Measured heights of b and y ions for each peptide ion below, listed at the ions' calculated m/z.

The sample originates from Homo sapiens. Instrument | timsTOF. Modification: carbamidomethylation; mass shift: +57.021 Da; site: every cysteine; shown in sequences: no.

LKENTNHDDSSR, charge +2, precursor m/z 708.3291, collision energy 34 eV
349.183 365 y(3)
371.229 399 b(3)
485.272 326 b(4)
579.237 1000 y(5)
700.362 135 b(6)
716.296 264 y(6)
830.339 202 y(7)
931.386 427 y(8)
1045.429 219 y(9)
1174.472 230 y(10)

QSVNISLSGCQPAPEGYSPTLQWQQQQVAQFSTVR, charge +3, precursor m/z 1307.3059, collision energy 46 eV
542.293 588 b(5)
710.371 877 y(12)++
1046.494 88 b(10)
1174.552 342 b(11)
1271.605 1000 b(12)
1373.683 465 y(24)++

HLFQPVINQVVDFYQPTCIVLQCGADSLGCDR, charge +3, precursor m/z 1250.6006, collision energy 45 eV
507.198 379 y(4)
769.412 1000 b(13)++
822.341 558 y(7)
835.482 695 b(7)
914.973 274 b(15)++
961.432 832 y(17)++
1351.573 421 y(12)
1450.641 200 y(13)
1522.244 495 b(26)++

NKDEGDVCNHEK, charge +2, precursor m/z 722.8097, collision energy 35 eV
358.172 916 b(3)
413.214 988 y(3)
487.215 1000 b(4)
659.263 626 b(6)
758.332 542 b(7)
1087.447 108 y(9)

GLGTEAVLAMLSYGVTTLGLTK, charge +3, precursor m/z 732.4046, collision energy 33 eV
329.182 772 b(4)
445.271 1000 y(9)++
458.225 732 b(5)
784.442 756 y(15)++
869.495 683 y(17)++
934.016 553 y(18)++

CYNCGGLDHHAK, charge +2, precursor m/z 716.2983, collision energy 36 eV
355.209 977 y(3)
438.144 761 b(3)
492.268 500 y(4)
598.175 727 b(4)
720.379 602 y(6)
777.400 330 y(7)
825.302 750 b(7)
834.422 568 y(8)
940.329 1000 b(8)
994.452 602 y(9)
1077.388 284 b(9)
1108.495 420 y(10)
1214.447 261 b(10)

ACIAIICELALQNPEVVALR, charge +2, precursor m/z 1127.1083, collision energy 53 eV
416.196 529 b(4)
529.280 452 b(5)
783.472 539 y(7)
897.515 1000 y(8)
931.438 308 b(8)
1025.574 125 y(9)
1209.695 452 y(11)
1356.701 212 b(12)

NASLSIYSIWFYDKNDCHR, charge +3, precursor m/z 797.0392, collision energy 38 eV
386.203 341 b(4)
472.209 378 y(3)
473.235 467 b(5)
720.809 778 y(10)++
820.867 689 y(12)++
829.373 393 y(6)
902.399 1000 y(13)++
958.941 496 y(14)++
1058.999 607 y(16)++
1102.515 711 y(17)++
1107.464 89 y(8)
1138.034 341 y(18)++
1254.532 289 y(9)

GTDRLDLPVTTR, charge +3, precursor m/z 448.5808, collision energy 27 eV
287.171 308 y(5)++
377.214 280 y(3)
430.204 203 b(4)
476.283 552 y(4)
543.289 154 b(5)
573.336 434 y(5)
585.312 210 b(11)++
593.333 360 y(10)++
658.315 1000 b(6)
686.420 199 y(6)
771.400 343 b(7)